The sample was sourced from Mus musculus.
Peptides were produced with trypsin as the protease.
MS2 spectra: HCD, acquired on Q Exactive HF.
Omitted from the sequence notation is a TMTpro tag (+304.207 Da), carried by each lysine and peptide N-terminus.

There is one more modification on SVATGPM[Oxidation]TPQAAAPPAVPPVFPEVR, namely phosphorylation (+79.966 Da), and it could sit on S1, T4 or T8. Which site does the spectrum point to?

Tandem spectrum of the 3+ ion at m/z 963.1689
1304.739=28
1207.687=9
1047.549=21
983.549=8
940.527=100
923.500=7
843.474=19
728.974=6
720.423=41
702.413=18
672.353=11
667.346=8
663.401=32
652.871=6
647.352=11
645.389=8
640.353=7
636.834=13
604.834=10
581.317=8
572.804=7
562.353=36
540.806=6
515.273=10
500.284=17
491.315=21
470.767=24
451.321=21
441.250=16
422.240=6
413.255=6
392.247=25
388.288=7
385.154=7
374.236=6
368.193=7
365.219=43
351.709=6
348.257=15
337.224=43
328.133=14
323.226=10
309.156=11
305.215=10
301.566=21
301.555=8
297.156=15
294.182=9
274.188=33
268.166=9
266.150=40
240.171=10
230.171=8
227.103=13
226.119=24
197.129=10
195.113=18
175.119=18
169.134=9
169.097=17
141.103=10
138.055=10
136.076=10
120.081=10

The fragment evidence, b4+ at 663.401 and b5+ at 720.423, agrees with T8 but not with T4. T8 fits b3+ at 562.353, b4+ at 663.401 and b5+ at 720.423; the alternative, S1, fails to. The modification is located at T8, i.e. SVATGPM[Oxidation]T[Phospho]PQAAAPPAVPPVFPEVR.

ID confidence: 99%
Ions assigned: {"immonium F": 120.08, "int AP-CO": 141.10, "int AP": 169.10, "int VP-CO": 169.13, "y1+": 175.12, "int PP": 195.11, "int VP": 197.13, "int PQ": 226.12, "int PE": 227.10, "int APP": 266.15, "int PAV": 268.17, "y2+": 274.19, "int VPP": 294.18, "int PQA": 297.16, "tag ion": 305.22, "int PPAV": 365.22, "int PQAA": 368.19, "b1+": 392.25, "y7++": 422.24, "int PPVF": 441.25, "y8++": 470.77, "b2+": 491.32, "y4+": 500.28, "b3+": 562.35, "b4-H2O+": 645.39, "y5+": 647.35, "y12++": 652.87, "b4+": 663.40, "int PPVFPE": 667.35, "b5-H2O+": 702.41, "b5+": 720.42, "y7+": 843.47, "y8-NH3+": 923.50, "y8+": 940.53, "b8-H3PO4+": 1047.55, "y11+": 1207.69, "y12+": 1304.74}